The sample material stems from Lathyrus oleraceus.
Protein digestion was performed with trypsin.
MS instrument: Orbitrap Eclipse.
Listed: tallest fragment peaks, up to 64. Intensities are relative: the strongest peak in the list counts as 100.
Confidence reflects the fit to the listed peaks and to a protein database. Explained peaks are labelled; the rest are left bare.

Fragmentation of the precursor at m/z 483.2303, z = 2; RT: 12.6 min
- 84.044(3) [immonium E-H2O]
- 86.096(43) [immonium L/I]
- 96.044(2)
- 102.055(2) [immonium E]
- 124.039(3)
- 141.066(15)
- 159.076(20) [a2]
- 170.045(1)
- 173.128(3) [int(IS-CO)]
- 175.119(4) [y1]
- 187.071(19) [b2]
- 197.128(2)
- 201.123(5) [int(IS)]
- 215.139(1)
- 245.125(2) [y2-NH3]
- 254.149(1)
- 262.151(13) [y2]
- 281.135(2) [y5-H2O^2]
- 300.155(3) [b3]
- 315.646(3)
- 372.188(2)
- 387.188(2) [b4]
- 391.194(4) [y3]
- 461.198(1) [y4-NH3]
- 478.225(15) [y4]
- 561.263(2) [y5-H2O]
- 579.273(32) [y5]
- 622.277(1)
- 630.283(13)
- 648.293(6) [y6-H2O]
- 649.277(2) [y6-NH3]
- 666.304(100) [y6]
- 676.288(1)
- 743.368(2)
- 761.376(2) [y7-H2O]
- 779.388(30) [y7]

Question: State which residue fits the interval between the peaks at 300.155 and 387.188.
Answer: Gap: 87.033 | Match: serine (S) | Residue mass: 87.032

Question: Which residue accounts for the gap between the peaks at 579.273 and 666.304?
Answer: For a gap of 87.031, the match is serine (S), with residue mass 87.032.

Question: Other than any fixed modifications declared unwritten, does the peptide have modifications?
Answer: No reportable modification.

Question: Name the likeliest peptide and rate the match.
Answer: GEISTSESR (prob. 0.99)

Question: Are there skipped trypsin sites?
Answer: There are none.

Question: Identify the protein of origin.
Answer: ATP synthase subunit alpha, chloroplastic (atpA, P08215, Pisum sativum), residues 120 to 128 (shared; other genes: 4).